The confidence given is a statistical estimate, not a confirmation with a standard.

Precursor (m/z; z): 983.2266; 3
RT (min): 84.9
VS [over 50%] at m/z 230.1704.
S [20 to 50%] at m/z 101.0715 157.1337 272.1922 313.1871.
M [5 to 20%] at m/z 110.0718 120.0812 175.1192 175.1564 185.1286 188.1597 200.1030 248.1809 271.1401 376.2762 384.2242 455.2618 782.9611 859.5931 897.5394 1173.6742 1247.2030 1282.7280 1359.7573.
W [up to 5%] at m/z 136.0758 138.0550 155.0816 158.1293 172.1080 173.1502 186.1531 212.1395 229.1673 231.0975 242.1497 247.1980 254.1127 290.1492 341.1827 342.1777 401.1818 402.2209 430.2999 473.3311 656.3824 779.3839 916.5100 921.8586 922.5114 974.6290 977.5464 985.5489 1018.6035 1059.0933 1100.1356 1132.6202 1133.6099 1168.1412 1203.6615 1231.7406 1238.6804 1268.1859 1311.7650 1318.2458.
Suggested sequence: [+229.1629]-AIQAAFFYLEPRHAEDK[+229.1629]LITR
Match confidence: secure
Mods: a TMT 6/10/11-plex tag on the N-terminus and a TMT 6/10/11-plex tag on K17 | Elemental formula: C131[13C]8H217N33[15N]2O35 | Precursor error: +3.2 ppm | Backbone bonds with an ion: 10 of 20 | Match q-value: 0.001 | Precursor neutral mass: 2946.658 Da
Ion assignments:
230.17  cleaved tag
101.07  Imm-Q
859.59  y5+
120.08  Imm-F
110.07  Imm-H
175.12  y1+
782.96  y11++
1311.77  y9+
136.08  Imm-Y
430.30  y5++
1132.62  y16++
1059.09  y15++
1168.14  y17++
985.55  y14++
1203.66  y18++
977.55  precursor-NH3+++
974.63  y6+
656.38  y9++

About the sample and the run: Source organism: Bos taurus. Recorded for this sample: material: serum. Protease: trypsin. MS instrument: Q Exactive.